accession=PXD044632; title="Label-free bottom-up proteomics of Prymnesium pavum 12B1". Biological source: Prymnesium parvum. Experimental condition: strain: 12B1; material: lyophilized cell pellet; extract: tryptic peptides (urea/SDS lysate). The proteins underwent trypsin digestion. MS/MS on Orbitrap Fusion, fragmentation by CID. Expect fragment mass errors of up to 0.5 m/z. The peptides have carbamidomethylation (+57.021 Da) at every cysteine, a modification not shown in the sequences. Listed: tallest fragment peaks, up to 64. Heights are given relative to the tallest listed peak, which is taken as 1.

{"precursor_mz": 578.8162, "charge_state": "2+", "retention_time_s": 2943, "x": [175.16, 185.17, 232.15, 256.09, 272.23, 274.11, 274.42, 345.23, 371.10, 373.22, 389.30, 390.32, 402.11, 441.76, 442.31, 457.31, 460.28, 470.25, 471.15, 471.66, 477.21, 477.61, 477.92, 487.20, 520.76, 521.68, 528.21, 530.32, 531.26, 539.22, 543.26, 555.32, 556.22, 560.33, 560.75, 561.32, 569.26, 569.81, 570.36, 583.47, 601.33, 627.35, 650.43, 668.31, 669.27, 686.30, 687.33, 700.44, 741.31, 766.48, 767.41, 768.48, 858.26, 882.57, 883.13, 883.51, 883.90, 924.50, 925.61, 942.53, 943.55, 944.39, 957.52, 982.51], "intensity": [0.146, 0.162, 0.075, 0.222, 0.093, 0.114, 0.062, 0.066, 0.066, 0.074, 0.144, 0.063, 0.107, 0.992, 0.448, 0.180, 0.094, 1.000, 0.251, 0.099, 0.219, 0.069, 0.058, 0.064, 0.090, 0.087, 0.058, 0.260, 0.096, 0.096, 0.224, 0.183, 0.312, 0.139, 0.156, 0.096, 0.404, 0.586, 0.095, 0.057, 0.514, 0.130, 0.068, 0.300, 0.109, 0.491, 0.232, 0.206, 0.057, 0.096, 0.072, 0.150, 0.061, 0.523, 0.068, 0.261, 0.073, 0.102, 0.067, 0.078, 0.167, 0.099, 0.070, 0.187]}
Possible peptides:
  VDELVAQQVR (confidence 0.99)
Molecular formula: C49H85N15O17; Calculated monoisotopic mass: 1155.6248 Da; Precursor error: -6.0 ppm; Matched intensity: 24%; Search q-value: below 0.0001; Neutral mass: 1155.618 Da
Assigned peaks:
parent-18^2	569.81
y5	601.33
b5	556.22
y4	530.32
y6	700.44
b9	982.51
b4	457.31
y1	175.16
b6	627.35
y2	274.11
y8-18	924.50
y4 isotope	531.26
y8	942.53